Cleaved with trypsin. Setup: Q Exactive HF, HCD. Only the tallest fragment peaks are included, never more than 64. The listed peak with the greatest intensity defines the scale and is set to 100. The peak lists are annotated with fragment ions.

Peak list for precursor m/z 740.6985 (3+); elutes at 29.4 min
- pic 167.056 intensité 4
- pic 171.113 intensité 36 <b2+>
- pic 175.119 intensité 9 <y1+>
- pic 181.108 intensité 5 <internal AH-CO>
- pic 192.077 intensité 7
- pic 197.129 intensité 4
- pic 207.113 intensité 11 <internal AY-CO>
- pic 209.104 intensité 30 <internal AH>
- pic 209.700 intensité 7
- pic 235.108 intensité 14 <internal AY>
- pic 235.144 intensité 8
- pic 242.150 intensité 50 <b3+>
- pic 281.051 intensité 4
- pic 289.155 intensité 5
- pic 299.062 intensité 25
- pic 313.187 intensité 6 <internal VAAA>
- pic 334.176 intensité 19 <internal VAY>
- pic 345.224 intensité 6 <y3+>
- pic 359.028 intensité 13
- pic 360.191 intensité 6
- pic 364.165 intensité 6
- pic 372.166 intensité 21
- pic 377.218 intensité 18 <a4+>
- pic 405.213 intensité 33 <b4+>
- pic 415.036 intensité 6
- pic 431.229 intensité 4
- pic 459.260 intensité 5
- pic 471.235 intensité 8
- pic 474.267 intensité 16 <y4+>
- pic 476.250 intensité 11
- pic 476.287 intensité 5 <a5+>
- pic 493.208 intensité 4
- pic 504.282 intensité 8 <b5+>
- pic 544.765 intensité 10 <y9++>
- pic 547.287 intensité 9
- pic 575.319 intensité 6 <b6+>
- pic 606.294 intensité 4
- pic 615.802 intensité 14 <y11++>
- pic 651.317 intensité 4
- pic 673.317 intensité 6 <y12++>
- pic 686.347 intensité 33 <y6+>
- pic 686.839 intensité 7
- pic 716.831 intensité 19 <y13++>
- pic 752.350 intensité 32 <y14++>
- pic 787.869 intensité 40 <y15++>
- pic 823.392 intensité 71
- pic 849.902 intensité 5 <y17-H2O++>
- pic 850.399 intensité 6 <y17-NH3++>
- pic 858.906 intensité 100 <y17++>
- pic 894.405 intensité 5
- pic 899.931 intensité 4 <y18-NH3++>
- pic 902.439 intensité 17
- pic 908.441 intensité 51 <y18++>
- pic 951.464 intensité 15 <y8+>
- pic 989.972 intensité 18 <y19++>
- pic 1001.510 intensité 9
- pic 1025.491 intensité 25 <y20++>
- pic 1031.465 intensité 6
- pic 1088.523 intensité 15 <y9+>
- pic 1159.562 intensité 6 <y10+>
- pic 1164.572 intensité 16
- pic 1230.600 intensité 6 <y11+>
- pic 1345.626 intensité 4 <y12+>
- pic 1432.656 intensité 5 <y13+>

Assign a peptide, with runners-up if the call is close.
AVAYVAAAASDAAHQHPDEAVR
Conf.: almost certain